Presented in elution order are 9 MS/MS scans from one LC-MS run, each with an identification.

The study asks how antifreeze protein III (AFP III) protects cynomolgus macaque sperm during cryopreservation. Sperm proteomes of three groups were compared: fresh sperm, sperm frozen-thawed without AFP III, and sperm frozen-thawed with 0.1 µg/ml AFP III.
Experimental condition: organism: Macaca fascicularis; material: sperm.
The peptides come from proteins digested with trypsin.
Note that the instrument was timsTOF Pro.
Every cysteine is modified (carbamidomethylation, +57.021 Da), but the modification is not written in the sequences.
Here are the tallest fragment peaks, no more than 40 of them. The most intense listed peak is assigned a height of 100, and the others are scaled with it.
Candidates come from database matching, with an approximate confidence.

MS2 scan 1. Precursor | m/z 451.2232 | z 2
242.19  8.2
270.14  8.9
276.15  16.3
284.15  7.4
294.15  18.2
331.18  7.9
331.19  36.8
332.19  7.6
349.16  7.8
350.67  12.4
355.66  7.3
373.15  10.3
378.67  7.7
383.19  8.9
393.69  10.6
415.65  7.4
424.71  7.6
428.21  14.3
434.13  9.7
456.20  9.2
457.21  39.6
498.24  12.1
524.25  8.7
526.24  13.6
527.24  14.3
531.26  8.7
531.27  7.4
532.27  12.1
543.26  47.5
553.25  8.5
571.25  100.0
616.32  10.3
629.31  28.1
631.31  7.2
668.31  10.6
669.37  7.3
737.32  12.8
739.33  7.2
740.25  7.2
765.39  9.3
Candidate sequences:
  HGVYNPSK (prob. 85%)
Modifications: none
Calculated monoisotopic mass: 900.4454 Da
Share of listed intensity explained: 51%
Fragment annotation:
242.19  8.2 "n/a"
270.14  8.9 "n/a"
276.15  16.3 "b3-H2O"
284.15  7.4 "n/a"
294.15  18.2 "b3"
331.18  7.9 "n/a"
331.19  36.8 "y3"
332.19  7.6 "n/a"
349.16  7.8 "n/a"
350.67  12.4 "n/a"
355.66  7.3 "n/a"
373.15  10.3 "n/a"
378.67  7.7 "n/a"
383.19  8.9 "n/a"
393.69  10.6 "n/a"
415.65  7.4 "n/a"
424.71  7.6 "n/a"
428.21  14.3 "y4-NH3"
434.13  9.7 "n/a"
456.20  9.2 "n/a"
457.21  39.6 "b4"
498.24  12.1 "n/a"
524.25  8.7 "n/a"
526.24  13.6 "n/a"
527.24  14.3 "n/a"
531.26  8.7 "n/a"
531.27  7.4 "n/a"
532.27  12.1 "n/a"
543.26  47.5 "a5"
553.25  8.5 "b5-H2O"
571.25  100.0 "b5"
616.32  10.3 "n/a"
629.31  28.1 "n/a"
631.31  7.2 "n/a"
668.31  10.6 "b6"
669.37  7.3 "n/a"
737.32  12.8 "b7-H2O"
739.33  7.2 "n/a"
740.25  7.2 "n/a"
765.39  9.3 "n/a"

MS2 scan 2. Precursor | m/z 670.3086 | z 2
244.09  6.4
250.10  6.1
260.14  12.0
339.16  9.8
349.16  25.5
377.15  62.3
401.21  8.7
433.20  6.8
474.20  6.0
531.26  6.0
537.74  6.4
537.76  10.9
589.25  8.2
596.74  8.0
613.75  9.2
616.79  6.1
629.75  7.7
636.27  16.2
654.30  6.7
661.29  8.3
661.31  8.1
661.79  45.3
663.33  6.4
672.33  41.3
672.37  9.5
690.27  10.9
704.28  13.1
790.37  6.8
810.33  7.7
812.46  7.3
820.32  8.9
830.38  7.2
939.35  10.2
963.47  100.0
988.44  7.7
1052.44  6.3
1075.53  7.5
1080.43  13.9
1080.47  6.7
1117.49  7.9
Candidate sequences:
  [Gln->pyro-Glu]-QHQPDTFQDLK (prob. 90%)
Modifications: cyclisation to pyroglutamate on the N-terminus
Calculated monoisotopic mass: 1338.6204 Da
Share of listed intensity explained: 46%
Fragment annotation:
244.09  6.4 "int QD"
250.10  6.1 "n/a"
260.14  12.0 "n/a"
339.16  9.8 "n/a"
349.16  25.5 "a3"
377.15  62.3 "b3"
401.21  8.7 "n/a"
433.20  6.8 "n/a"
474.20  6.0 "b4"
531.26  6.0 "n/a"
537.74  6.4 "n/a"
537.76  10.9 "n/a"
589.25  8.2 "int PDTFQ"
596.74  8.0 "n/a"
613.75  9.2 "n/a"
616.79  6.1 "n/a"
629.75  7.7 "n/a"
636.27  16.2 "n/a"
654.30  6.7 "n/a"
661.29  8.3 "n/a"
661.31  8.1 "precursor-H2O²⁺"
661.79  45.3 "n/a"
663.33  6.4 "n/a"
672.33  41.3 "n/a"
672.37  9.5 "n/a"
690.27  10.9 "b6"
704.28  13.1 "int PDTFQD"
790.37  6.8 "n/a"
810.33  7.7 "n/a"
812.46  7.3 "n/a"
820.32  8.9 "b7-NH3"
830.38  7.2 "n/a"
939.35  10.2 "n/a"
963.47  100.0 "y8"
988.44  7.7 "n/a"
1052.44  6.3 "n/a"
1075.53  7.5 "n/a"
1080.43  13.9 "b9"
1080.47  6.7 "n/a"
1117.49  7.9 "n/a"

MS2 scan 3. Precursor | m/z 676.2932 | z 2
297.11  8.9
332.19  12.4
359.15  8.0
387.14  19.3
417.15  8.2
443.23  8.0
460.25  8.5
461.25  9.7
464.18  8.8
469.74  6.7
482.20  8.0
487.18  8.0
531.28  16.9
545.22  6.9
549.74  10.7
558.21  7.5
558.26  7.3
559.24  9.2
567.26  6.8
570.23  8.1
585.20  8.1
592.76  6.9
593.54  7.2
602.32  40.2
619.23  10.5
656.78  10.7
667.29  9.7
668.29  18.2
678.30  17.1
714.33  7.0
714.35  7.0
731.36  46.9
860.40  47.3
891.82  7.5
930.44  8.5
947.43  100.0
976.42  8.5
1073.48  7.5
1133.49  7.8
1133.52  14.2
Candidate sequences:
  MSWSEEAAQNAK (prob. 99%)
Modifications: none
Calculated monoisotopic mass: 1350.5874 Da
Share of listed intensity explained: 60%
Fragment annotation:
297.11  8.9 "n/a"
332.19  12.4 "y3"
359.15  8.0 "n/a"
387.14  19.3 "b3-H2O"
417.15  8.2 "n/a"
443.23  8.0 "y4-NH3"
460.25  8.5 "y4"
461.25  9.7 "n/a"
464.18  8.8 "n/a"
469.74  6.7 "n/a"
482.20  8.0 "n/a"
487.18  8.0 "n/a"
531.28  16.9 "y5"
545.22  6.9 "n/a"
549.74  10.7 "n/a"
558.21  7.5 "n/a"
558.26  7.3 "y10-H2O²⁺"
559.24  9.2 "n/a"
567.26  6.8 "y10²⁺"
570.23  8.1 "n/a"
585.20  8.1 "n/a"
592.76  6.9 "n/a"
593.54  7.2 "n/a"
602.32  40.2 "y6"
619.23  10.5 "n/a"
656.78  10.7 "n/a"
667.29  9.7 "precursor-H2O²⁺"
668.29  18.2 "n/a"
678.30  17.1 "n/a"
714.33  7.0 "n/a"
714.35  7.0 "y7-NH3"
731.36  46.9 "y7"
860.40  47.3 "y8"
891.82  7.5 "n/a"
930.44  8.5 "n/a"
947.43  100.0 "y9"
976.42  8.5 "n/a"
1073.48  7.5 "n/a"
1133.49  7.8 "n/a"
1133.52  14.2 "y10"

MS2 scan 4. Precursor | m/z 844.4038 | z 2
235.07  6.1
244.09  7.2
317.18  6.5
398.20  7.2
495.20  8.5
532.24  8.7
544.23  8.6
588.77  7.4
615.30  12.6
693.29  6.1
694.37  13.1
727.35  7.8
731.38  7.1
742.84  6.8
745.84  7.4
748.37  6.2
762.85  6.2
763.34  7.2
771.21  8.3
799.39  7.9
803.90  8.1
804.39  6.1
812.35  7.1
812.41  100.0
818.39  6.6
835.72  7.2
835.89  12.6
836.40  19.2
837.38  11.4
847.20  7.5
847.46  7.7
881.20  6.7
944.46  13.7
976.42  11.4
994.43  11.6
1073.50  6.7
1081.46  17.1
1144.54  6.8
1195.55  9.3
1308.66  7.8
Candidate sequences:
  KAQDTAESYSLISM[Oxidation]K (prob. 90%)
Modifications: oxidation on M14
Calculated monoisotopic mass: 1686.8135 Da
Share of listed intensity explained: 54%
Fragment annotation:
235.07  6.1 "n/a"
244.09  7.2 "n/a"
317.18  6.5 "y3-CH4SO"
398.20  7.2 "n/a"
495.20  8.5 "n/a"
532.24  8.7 "n/a"
544.23  8.6 "n/a"
588.77  7.4 "b11-H2O²⁺"
615.30  12.6 "b6"
693.29  6.1 "n/a"
694.37  13.1 "y6"
727.35  7.8 "n/a"
731.38  7.1 "n/a"
742.84  6.8 "n/a"
745.84  7.4 "n/a"
748.37  6.2 "n/a"
762.85  6.2 "n/a"
763.34  7.2 "n/a"
771.21  8.3 "n/a"
799.39  7.9 "n/a"
803.90  8.1 "n/a"
804.39  6.1 "n/a"
812.35  7.1 "n/a"
812.41  100.0 "precursor-CH4SO²⁺"
818.39  6.6 "n/a"
835.72  7.2 "n/a"
835.89  12.6 "precursor-NH3²⁺"
836.40  19.2 "precursor-NH3²⁺+i"
837.38  11.4 "n/a"
847.20  7.5 "n/a"
847.46  7.7 "n/a"
881.20  6.7 "n/a"
944.46  13.7 "y8"
976.42  11.4 "b9-H2O"
994.43  11.6 "b9"
1073.50  6.7 "y9"
1081.46  17.1 "b10"
1144.54  6.8 "y10"
1195.55  9.3 "n/a"
1308.66  7.8 "n/a"

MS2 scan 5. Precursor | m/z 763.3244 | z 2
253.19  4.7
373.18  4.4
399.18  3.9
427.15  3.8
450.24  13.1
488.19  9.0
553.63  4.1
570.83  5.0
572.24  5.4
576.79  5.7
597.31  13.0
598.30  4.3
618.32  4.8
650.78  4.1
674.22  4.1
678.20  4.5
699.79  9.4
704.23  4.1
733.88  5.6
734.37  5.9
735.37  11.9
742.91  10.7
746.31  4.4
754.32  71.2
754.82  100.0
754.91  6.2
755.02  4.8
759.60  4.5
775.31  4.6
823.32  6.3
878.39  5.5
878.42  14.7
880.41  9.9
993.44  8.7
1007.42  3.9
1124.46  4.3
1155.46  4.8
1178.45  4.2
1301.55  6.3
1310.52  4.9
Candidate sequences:
  QPFCDGSHFFQR (prob. 99%)
Modifications: only the fixed ones
Calculated monoisotopic mass: 1524.6568 Da
Share of listed intensity explained: 57%
Fragment annotation:
253.19  4.7 "n/a"
373.18  4.4 "b3"
399.18  3.9 "n/a"
427.15  3.8 "n/a"
450.24  13.1 "y3"
488.19  9.0 "n/a"
553.63  4.1 "n/a"
570.83  5.0 "n/a"
572.24  5.4 "n/a"
576.79  5.7 "n/a"
597.31  13.0 "y4"
598.30  4.3 "n/a"
618.32  4.8 "n/a"
650.78  4.1 "y10²⁺"
674.22  4.1 "n/a"
678.20  4.5 "n/a"
699.79  9.4 "n/a"
704.23  4.1 "n/a"
733.88  5.6 "n/a"
734.37  5.9 "y5"
735.37  11.9 "n/a"
742.91  10.7 "n/a"
746.31  4.4 "n/a"
754.32  71.2 "precursor-H2O²⁺"
754.82  100.0 "precursor-NH3²⁺"
754.91  6.2 "n/a"
755.02  4.8 "n/a"
759.60  4.5 "n/a"
775.31  4.6 "n/a"
823.32  6.3 "n/a"
878.39  5.5 "n/a"
878.42  14.7 "y7"
880.41  9.9 "n/a"
993.44  8.7 "y8"
1007.42  3.9 "n/a"
1124.46  4.3 "n/a"
1155.46  4.8 "n/a"
1178.45  4.2 "n/a"
1301.55  6.3 "n/a"
1310.52  4.9 "n/a"

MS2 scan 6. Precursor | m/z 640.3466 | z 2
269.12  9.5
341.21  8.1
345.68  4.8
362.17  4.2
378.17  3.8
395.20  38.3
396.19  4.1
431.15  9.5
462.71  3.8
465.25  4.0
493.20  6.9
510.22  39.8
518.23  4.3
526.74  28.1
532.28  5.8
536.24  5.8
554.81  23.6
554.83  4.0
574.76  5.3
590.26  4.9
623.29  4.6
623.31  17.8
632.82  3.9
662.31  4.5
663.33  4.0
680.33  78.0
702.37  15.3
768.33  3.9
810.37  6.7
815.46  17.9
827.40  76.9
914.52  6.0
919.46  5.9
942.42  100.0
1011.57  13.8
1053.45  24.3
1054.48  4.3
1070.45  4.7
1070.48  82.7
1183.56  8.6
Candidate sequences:
  NGPPVLLEDGLR (prob. 90%)
Modifications: none
Calculated monoisotopic mass: 1278.6932 Da
Share of listed intensity explained: 13%
Fragment annotation:
269.12  9.5 "b3"
341.21  8.1 "n/a"
345.68  4.8 "n/a"
362.17  4.2 "n/a"
378.17  3.8 "n/a"
395.20  38.3 "n/a"
396.19  4.1 "n/a"
431.15  9.5 "n/a"
462.71  3.8 "n/a"
465.25  4.0 "b5"
493.20  6.9 "n/a"
510.22  39.8 "n/a"
518.23  4.3 "n/a"
526.74  28.1 "n/a"
532.28  5.8 "n/a"
536.24  5.8 "n/a"
554.81  23.6 "y10²⁺"
554.83  4.0 "n/a"
574.76  5.3 "n/a"
590.26  4.9 "n/a"
623.29  4.6 "n/a"
623.31  17.8 "n/a"
632.82  3.9 "n/a"
662.31  4.5 "n/a"
663.33  4.0 "n/a"
680.33  78.0 "n/a"
702.37  15.3 "y6"
768.33  3.9 "n/a"
810.37  6.7 "n/a"
815.46  17.9 "y7"
827.40  76.9 "n/a"
914.52  6.0 "y8"
919.46  5.9 "n/a"
942.42  100.0 "n/a"
1011.57  13.8 "y9"
1053.45  24.3 "n/a"
1054.48  4.3 "n/a"
1070.45  4.7 "n/a"
1070.48  82.7 "n/a"
1183.56  8.6 "n/a"

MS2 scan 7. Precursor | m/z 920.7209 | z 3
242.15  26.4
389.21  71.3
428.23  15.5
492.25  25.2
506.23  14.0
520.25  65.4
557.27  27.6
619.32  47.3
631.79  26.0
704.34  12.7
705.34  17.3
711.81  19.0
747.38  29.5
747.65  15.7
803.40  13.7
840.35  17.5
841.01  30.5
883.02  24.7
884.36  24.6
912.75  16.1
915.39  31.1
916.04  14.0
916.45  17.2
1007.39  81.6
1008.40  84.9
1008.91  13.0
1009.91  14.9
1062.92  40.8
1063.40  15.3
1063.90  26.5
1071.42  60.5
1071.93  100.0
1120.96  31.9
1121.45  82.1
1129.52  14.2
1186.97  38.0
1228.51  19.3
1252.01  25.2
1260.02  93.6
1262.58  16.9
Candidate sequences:
  LQFMVQGCENMCPSM[Oxidation]NLFSHGTR (prob. 90%)
Modifications: oxidation on M15
Calculated monoisotopic mass: 2759.1747 Da
Share of listed intensity explained: 55%
Fragment annotation:
242.15  26.4 "b2"
389.21  71.3 "b3"
428.23  15.5 "n/a"
492.25  25.2 "n/a"
506.23  14.0 "n/a"
520.25  65.4 "b4"
557.27  27.6 "y5"
619.32  47.3 "b5"
631.79  26.0 "y11²⁺"
704.34  12.7 "y6"
705.34  17.3 "n/a"
711.81  19.0 "y12²⁺"
747.38  29.5 "b6"
747.65  15.7 "n/a"
803.40  13.7 "n/a"
840.35  17.5 "n/a"
841.01  30.5 "n/a"
883.02  24.7 "n/a"
884.36  24.6 "n/a"
912.75  16.1 "n/a"
915.39  31.1 "n/a"
916.04  14.0 "n/a"
916.45  17.2 "n/a"
1007.39  81.6 "y17²⁺"
1008.40  84.9 "n/a"
1008.91  13.0 "n/a"
1009.91  14.9 "n/a"
1062.92  40.8 "y18-NH3²⁺"
1063.40  15.3 "n/a"
1063.90  26.5 "n/a"
1071.42  60.5 "y18²⁺"
1071.93  100.0 "y18²⁺+i"
1120.96  31.9 "y19²⁺"
1121.45  82.1 "n/a"
1129.52  14.2 "n/a"
1186.97  38.0 "n/a"
1228.51  19.3 "n/a"
1252.01  25.2 "n/a"
1260.02  93.6 "y21²⁺"
1262.58  16.9 "y11"

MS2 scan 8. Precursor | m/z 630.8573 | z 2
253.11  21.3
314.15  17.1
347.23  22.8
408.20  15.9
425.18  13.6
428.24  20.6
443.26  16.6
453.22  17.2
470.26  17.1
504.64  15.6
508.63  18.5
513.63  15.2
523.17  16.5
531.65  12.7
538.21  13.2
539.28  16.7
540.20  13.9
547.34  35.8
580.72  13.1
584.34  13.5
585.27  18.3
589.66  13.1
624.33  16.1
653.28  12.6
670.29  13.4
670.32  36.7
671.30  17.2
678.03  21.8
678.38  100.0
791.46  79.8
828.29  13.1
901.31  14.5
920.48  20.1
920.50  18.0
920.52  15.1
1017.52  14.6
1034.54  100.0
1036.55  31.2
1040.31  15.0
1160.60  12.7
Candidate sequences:
  LINEIMSIISK (prob. 99%)
Modifications: none
Calculated monoisotopic mass: 1259.7159 Da
Share of listed intensity explained: 43%
Fragment annotation:
253.11  21.3 "n/a"
314.15  17.1 "n/a"
347.23  22.8 "y3"
408.20  15.9 "n/a"
425.18  13.6 "n/a"
428.24  20.6 "n/a"
443.26  16.6 "n/a"
453.22  17.2 "b4-NH3"
470.26  17.1 "b4"
504.64  15.6 "n/a"
508.63  18.5 "n/a"
513.63  15.2 "n/a"
523.17  16.5 "n/a"
531.65  12.7 "n/a"
538.21  13.2 "n/a"
539.28  16.7 "n/a"
540.20  13.9 "n/a"
547.34  35.8 "y5"
580.72  13.1 "n/a"
584.34  13.5 "n/a"
585.27  18.3 "n/a"
589.66  13.1 "n/a"
624.33  16.1 "n/a"
653.28  12.6 "n/a"
670.29  13.4 "n/a"
670.32  36.7 "n/a"
671.30  17.2 "n/a"
678.03  21.8 "n/a"
678.38  100.0 "y6"
791.46  79.8 "y7"
828.29  13.1 "n/a"
901.31  14.5 "n/a"
920.48  20.1 "n/a"
920.50  18.0 "n/a"
920.52  15.1 "y8"
1017.52  14.6 "y9-NH3"
1034.54  100.0 "y9"
1036.55  31.2 "n/a"
1040.31  15.0 "n/a"
1160.60  12.7 "n/a"

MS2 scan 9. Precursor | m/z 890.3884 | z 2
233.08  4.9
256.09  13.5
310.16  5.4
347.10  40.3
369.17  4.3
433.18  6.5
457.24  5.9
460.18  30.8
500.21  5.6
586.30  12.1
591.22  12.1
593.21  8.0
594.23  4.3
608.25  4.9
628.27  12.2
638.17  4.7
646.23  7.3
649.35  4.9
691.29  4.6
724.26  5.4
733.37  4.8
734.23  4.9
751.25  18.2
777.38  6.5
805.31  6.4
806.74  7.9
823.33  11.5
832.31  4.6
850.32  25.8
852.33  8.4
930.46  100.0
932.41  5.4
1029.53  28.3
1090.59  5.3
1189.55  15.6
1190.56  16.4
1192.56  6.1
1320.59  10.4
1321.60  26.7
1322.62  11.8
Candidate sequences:
  DCAIMCVPTFQFYK (prob. 90%)
Modifications: only the fixed ones
Calculated monoisotopic mass: 1778.7830 Da
Share of listed intensity explained: 59%
Fragment annotation:
233.08  4.9 "n/a"
256.09  13.5 "n/a"
310.16  5.4 "n/a"
347.10  40.3 "b3"
369.17  4.3 "n/a"
433.18  6.5 "n/a"
457.24  5.9 "y3"
460.18  30.8 "b4"
500.21  5.6 "n/a"
586.30  12.1 "n/a"
591.22  12.1 "b5"
593.21  8.0 "n/a"
594.23  4.3 "n/a"
608.25  4.9 "n/a"
628.27  12.2 "n/a"
638.17  4.7 "n/a"
646.23  7.3 "n/a"
649.35  4.9 "n/a"
691.29  4.6 "n/a"
724.26  5.4 "n/a"
733.37  4.8 "n/a"
734.23  4.9 "n/a"
751.25  18.2 "b6"
777.38  6.5 "n/a"
805.31  6.4 "n/a"
806.74  7.9 "n/a"
823.33  11.5 "n/a"
832.31  4.6 "b7-H2O"
850.32  25.8 "b7"
852.33  8.4 "n/a"
930.46  100.0 "y7"
932.41  5.4 "n/a"
1029.53  28.3 "y8"
1090.59  5.3 "n/a"
1189.55  15.6 "y9"
1190.56  16.4 "y9+i"
1192.56  6.1 "n/a"
1320.59  10.4 "y10"
1321.60  26.7 "n/a"
1322.62  11.8 "n/a"